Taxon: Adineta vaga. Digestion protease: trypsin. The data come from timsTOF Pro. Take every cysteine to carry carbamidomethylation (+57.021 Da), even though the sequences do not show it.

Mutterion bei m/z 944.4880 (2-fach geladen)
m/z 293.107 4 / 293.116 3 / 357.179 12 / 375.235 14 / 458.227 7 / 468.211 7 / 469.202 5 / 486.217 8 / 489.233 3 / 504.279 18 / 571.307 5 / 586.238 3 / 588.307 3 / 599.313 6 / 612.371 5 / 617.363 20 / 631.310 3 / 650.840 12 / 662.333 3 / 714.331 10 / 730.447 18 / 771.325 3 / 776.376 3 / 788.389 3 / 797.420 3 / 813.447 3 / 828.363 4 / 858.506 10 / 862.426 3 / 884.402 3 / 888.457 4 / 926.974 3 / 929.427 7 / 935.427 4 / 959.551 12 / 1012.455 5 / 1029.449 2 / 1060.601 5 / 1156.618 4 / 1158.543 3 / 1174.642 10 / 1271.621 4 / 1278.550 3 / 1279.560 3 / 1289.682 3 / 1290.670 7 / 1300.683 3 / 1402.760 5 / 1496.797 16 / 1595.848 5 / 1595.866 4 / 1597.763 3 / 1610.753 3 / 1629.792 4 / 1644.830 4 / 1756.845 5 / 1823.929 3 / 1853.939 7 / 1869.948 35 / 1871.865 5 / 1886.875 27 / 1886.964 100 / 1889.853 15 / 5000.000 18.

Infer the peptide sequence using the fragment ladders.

Neutral mass 1886.961 Da (precursor m/z 944.4880, 2+).

The y ladder begins at 19.018 (water plus a proton) and is read from the C-terminus:
y? 375.235: +356.217 = a gap of unknown composition
y? 504.279: +129.044 = E
y? 617.363: +113.084 = L/I
y? 730.447: +113.084 = L/I
y? 858.506: +128.059 = Q
y? 959.551: +101.045 = T
y? 1060.601: +101.050 = T
y? 1174.642: +114.041 = N
y? 1289.682: +115.040 = D
y? 1402.760: +113.078 = L/I
How far from the last y ion to MH+? 485.21 = a gap of unknown composition

b series, reading in from the N-terminus, initial value a proton (1.007):
b? 357.179: +356.172 = a gap of unknown composition
b? 486.217: +129.038 = E
b? 599.313: +113.096 = L/I
b? 714.331: +115.018 = D
b? 828.363: +114.032 = N
b? 929.427: +101.064 = T
b? 1158.543: +229.116 = a gap, perhaps Q + T
b? 1271.621: +113.078 = L/I

These steps get as far as {356.172}ELDNTTQLLE{356.217}, leaving the gaps open. Mass does not tell L from I, so L stands for either.

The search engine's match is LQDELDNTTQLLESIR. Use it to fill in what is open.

356.172: LQD, 356.170 by calculation
356.217: SIR, 356.217 by calculation
The peptide's calculated mass is 1886.959 Da.

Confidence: secure, 99%
Fragment ions: y5 617.363; y6 730.447; y4 504.279; y3 375.235; y8 959.551; b3 357.179; b6 714.331; y7 858.506; y10 1174.642; b4 486.217; a4 458.227; b8 929.427; b4-H2O 468.211; b5 599.313; y12 1402.760; y15-H2O 1756.845; b4-NH3 469.202; a5 571.307; b9-H2O 1012.455; y9 1060.601; b11 1271.621; b7 828.363; y14-NH3 1629.792; y10-H2O 1156.618; y11 1289.682; b10 1158.543